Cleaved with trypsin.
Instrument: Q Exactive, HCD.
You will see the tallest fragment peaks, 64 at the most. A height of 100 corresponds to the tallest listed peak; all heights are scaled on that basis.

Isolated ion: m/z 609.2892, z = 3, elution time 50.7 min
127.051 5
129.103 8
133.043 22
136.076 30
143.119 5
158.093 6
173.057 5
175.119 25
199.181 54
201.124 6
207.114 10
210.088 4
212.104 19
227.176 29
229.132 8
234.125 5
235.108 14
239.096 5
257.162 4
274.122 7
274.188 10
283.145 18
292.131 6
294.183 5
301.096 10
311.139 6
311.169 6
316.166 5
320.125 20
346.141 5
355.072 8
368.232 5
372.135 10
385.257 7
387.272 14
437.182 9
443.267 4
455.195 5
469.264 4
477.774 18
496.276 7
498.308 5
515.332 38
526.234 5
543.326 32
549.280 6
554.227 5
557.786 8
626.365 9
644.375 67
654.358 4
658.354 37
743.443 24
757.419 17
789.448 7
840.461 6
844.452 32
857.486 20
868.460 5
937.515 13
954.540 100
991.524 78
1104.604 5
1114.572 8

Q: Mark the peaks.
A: 175.12 y1 +R | 274.19 y2 +V | 387.27 y3 +I | 515.33 y4 +Q | 644.38 y5 +E | 743.44 y6 +V | 857.49 y7 +N | 954.54 y8 +P | 477.77 y8^2 | 1114.57 y9 +C[Carbamidomethyl] | 557.79 y9^2 | 173.06 b2 +GD | 320.13 b3 +F | 554.23 b5 +YA | 158.09 y1-17 | 257.16 y2-17 | 498.31 y4-17 | 626.37 y5-18 | 840.46 y7-17 | 937.52 y8-17 | 469.26 y8-17^2 | 549.28 y9-17^2 | 292.13 a3 | 526.23 a5 | 207.11 internal YA-28 | 212.10 internal PN | 235.11 internal YA | 283.15 internal FY-28 | 311.14 internal FY | 372.14 internal C[Carbamidomethyl]PN | 133.04 imm(C(cam)) | 136.08 imm(Y)

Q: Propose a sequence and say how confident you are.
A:
* GDFYAGTC[Carbamidomethyl]PNVEQIVR (almost certain, 99%)
Another precursor seems to contribute: IIFSVDGTPIR/2 at m/z 609.35, with 227.18 b2 | 385.26 y3 | 543.33 y5 | 658.35 y6 | 757.42 y7 | 844.45 y8 | 991.52 y9 | 1104.60 y10